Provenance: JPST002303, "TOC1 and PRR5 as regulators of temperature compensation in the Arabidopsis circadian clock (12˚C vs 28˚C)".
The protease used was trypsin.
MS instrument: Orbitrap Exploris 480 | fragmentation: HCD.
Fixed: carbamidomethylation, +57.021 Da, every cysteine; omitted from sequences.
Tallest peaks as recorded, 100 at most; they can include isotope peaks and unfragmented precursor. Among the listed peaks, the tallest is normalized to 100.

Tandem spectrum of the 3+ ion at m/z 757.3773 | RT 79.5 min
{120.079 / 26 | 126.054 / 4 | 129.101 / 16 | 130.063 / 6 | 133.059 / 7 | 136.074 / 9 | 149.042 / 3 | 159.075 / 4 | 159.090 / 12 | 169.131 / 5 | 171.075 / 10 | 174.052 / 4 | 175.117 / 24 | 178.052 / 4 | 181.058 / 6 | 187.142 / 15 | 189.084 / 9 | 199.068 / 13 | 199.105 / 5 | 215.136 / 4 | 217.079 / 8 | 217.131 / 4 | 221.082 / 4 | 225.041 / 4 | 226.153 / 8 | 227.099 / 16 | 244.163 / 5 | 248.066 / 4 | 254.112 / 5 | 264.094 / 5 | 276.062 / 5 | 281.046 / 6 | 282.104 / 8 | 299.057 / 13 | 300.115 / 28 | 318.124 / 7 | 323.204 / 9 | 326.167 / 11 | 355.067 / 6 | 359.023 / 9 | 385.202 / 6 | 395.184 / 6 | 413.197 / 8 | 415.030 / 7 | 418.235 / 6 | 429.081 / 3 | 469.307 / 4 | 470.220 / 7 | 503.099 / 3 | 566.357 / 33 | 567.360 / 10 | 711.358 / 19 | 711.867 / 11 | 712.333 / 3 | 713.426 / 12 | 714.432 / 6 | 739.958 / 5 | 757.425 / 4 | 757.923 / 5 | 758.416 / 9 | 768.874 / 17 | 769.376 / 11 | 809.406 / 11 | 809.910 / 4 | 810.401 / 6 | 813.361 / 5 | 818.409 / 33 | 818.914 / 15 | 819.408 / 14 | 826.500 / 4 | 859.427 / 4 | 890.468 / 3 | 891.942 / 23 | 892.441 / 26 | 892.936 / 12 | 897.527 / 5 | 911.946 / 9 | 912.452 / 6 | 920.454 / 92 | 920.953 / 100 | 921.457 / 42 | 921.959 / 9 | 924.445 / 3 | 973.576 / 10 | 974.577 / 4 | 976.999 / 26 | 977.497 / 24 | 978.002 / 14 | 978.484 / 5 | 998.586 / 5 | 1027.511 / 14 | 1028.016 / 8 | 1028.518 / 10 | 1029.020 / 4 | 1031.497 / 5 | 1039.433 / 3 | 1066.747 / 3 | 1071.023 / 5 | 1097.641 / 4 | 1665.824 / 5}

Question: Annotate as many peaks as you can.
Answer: 920.953 [y15++ iso1] | 920.454 [y15++] | 921.457 [y15++ iso2] | 818.409 [y13++] | 300.115 [b3-H2O] | 120.079 [Imm-F] | 892.441 [y14++ iso1] | 976.999 [y16++] | 977.497 [y16++ iso1] | 175.117 [y1] | 891.942 [y14++] | 711.358 [y11++] | 768.874 [y12++] | 818.914 [y13++ iso1] | 187.142 [TL-CO internal] | 819.408 [y13++ iso2] | 1027.511 [y17++] | 978.002 [y16++ iso2] | 199.068 [b2-H2O] | 892.936 [y14++ iso2] | 769.376 [y12++ iso1] | 809.406 [y6] | 1028.518 [y17++ iso2] | 189.084 [a2] | 911.946 [y15-NH3++] | 921.959 [y15++ iso3] | 136.074 [Imm-Y] | 217.079 [b2] | 413.197 [b4-H2O] | 1028.016 [y17++ iso1] | 318.124 [b3] | 470.220 [b5-H2O] | 418.235 [y3] | 912.452 [y15-NH3++ iso1] | 1071.023 [y18++] | 1029.020 [y17++ iso3] | 215.136 [TL internal]

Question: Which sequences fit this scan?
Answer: ESTLGFVDLLRDDYVEKDR (very likely, 90%)

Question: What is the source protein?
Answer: Ribulose bisphosphate carboxylase large chain (rbcL, O03042), residues 340 to 358.